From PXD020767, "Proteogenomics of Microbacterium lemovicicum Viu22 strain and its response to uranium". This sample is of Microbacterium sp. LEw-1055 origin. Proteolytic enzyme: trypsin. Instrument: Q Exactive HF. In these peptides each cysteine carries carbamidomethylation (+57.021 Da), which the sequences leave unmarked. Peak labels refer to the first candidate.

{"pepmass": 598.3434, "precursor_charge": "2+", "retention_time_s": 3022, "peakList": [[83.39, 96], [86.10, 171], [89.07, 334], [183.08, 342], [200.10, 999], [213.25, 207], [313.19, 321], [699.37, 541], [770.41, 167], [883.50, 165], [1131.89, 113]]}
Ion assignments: 699.37 y(7), 770.41 y(8) +A, 883.50 y(9) +L, 200.10 b(2) +AQ, 313.19 b(3) +L, 183.08 b(2)-NH3, 86.10 immonium L/I
Sequences that fit:
- AQLLAPEAGVAR, 90%
PTMs: none
Chemical formula: C52H90N16O16
Calculated mass: 1194.6721 Da
Order taken from the database: A1-Q2, P6-R12